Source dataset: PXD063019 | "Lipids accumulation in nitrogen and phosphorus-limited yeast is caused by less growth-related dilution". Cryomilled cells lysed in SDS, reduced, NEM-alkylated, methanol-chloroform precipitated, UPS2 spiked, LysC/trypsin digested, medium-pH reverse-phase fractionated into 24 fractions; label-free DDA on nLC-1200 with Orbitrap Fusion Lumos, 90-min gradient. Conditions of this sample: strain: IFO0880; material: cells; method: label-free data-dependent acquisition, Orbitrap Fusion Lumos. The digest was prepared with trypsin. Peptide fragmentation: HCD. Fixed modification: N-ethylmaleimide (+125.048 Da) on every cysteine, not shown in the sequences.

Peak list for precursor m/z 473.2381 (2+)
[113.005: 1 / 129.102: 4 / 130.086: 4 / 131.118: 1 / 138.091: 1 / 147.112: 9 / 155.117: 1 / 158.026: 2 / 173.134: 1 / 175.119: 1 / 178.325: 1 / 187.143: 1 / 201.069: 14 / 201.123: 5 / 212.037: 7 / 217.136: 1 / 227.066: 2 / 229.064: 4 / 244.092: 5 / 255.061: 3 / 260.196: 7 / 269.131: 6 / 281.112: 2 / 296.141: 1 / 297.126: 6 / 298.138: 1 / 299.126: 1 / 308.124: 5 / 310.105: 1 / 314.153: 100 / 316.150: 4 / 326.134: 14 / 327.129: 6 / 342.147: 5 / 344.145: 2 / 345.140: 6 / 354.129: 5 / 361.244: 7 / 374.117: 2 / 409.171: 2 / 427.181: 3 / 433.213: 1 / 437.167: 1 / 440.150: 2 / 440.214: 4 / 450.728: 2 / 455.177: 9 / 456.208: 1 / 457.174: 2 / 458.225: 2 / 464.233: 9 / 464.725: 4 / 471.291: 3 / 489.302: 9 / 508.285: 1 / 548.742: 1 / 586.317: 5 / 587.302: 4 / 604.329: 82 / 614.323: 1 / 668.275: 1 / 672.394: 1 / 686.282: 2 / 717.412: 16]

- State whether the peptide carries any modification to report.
  Nope.

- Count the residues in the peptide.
  Peptide length = 7 residues.

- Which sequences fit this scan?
  CIDQTLK (very strong, 99%)

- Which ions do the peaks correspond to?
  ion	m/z
a(2)	314.153
y(5)	604.329
y(6)	717.412
a(1)	201.069
y(1)	147.112
p-H2O^2	464.233
y(4)	489.302
y(3)	361.244
y(2)	260.196
internal DQT-H2O	327.129
internal DQT	345.140
internal DQ	244.092
b(2)	342.147
y(5)-H2O	586.317
y(1)-H2O	129.102
y(1)-NH3	130.086
y(5)-NH3	587.302
p-NH3^2	464.725
y(4)-H2O	471.291
b(3)	457.174
b(5)	686.282
internal IDQT	458.225
b(5)-H2O	668.275

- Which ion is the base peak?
  The annotation at m/z 314.153 is a(2), which stands for the first 2 residues (CI), charge 1+, minus CO.